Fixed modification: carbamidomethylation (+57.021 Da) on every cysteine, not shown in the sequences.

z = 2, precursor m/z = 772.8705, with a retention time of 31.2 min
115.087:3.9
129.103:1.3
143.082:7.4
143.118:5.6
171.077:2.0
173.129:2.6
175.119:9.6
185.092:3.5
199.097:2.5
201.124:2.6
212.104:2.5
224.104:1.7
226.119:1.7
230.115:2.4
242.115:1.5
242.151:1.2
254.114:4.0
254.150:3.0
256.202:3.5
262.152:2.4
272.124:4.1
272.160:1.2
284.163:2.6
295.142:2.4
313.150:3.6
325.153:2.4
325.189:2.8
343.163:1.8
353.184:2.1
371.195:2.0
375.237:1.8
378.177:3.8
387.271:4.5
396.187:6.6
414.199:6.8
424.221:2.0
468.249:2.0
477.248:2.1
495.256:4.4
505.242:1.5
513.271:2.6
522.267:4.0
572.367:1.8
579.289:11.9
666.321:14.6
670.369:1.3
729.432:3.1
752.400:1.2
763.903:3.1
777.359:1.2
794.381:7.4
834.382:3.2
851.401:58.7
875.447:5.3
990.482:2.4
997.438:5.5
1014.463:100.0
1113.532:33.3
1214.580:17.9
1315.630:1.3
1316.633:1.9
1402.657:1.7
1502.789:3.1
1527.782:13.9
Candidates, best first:
* AASTTVYGQSGPYSR, probability 99%
Calculated mass: 1543.7267 Da
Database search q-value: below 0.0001
Measured neutral mass: 1543.726 Da
Order not fixed by the main ion series: P12-Y13
Identified fragments: 175.119 = y1, 262.152 = y2, 522.267 = y4, 579.289 = y5, 666.321 = y6, 794.381 = y7, 851.401 = y8, 1014.463 = y9, 1113.532 = y10, 1214.580 = y11, 1315.630 = y12, 1402.657 = y13, 143.082 = b2, 230.115 = b3, 505.242 = y4-17, 777.359 = y7-17, 834.382 = y8-17, 997.438 = y9-17, 212.104 = b3-18, 313.150 = b4-18, 414.199 = b5-18, 513.271 = b6-18, 115.087 = a2, 173.129 = internal TV-28, 201.124 = internal TV, 224.104 = internal SGP-18, 242.115 = internal SGP, 1316.633 = y12 M+1

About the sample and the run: Organism of origin: Schistosoma mansoni. Sample details: material: esophageal fragment; time: adult, 45 days after mouse infection. The digest was prepared with trypsin.